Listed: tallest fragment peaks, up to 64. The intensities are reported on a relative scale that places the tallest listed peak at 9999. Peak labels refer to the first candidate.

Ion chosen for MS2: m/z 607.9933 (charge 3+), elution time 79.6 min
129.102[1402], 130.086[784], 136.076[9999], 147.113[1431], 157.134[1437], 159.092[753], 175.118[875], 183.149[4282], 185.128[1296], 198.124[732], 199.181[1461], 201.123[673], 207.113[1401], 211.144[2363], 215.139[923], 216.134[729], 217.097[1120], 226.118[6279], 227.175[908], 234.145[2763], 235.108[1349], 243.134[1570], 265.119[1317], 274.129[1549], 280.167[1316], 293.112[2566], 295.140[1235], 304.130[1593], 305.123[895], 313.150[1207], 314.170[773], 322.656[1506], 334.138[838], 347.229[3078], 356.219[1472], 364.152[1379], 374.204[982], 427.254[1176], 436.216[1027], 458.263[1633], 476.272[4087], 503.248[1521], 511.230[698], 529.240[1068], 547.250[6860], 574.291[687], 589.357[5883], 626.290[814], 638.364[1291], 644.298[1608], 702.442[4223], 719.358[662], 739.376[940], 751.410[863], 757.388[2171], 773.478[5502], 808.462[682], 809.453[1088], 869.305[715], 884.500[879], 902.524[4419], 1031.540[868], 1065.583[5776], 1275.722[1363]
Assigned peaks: y1 +K = 147.113; y2 +S = 234.145; y3 +L = 347.229; y4 +E = 476.272; y5 +I = 589.357; y6 +L = 702.442; y7 +A = 773.478; y8 +E = 902.524; y9 +Y = 1065.583; y11 +PL = 1275.722; y11++ = 638.364; b2 +FS = 235.108; b5 +SPQ = 547.250; b6 +P = 644.298; b7 +L = 757.388; y1-H2O = 129.102; y1-NH3 = 130.086; y2-H2O = 216.134; y4-H2O = 458.263; b2-H2O = 217.097; b3-H2O = 304.130; b5-H2O = 529.240; b6-H2O = 626.290; b7-H2O = 739.376; a2 = 207.113; int(AL-CO) = 157.134; int(PL-CO) = 183.149; int(AL) = 185.128; int(PQ-CO) = 198.124; int(LI-CO) = 199.181; int(LS) = 201.123; int(PL) = 211.144; int(IE-CO) = 215.139; int(PQ) = 226.118; int(LI) = 227.175; int(IE) = 243.134; int(YE-CO) = 265.119; int(YE) = 293.112; int(SPQ-H2O) = 295.140; int(SPQ) = 313.150; int(EAL) = 314.170; int(LIE) = 356.219; int(YEA) = 364.152; int(EALI) = 427.254; int(PLYE) = 503.248; int(PLYEA) = 574.291; Imm-Y = 136.076
Matches:
  FSSPQPLYEALIELSK | high, 99%
Theoretical neutral mass: 1820.9560 Da | Bond coverage: 12 of 15 | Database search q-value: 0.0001 | Observed mass: 1820.958 Da | Residues whose order the peaks leave open: F1-S2, S3-Q5

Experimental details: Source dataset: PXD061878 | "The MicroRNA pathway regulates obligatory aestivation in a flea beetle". The analysed material came from Psylliodes chrysocephalus. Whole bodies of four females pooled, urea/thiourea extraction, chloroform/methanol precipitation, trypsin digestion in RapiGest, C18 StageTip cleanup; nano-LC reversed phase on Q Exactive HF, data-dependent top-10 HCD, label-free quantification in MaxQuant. Conditions of this sample: material: whole body, adult females (pool of 4). Protease used: trypsin. The data were collected using HCD fragmentation.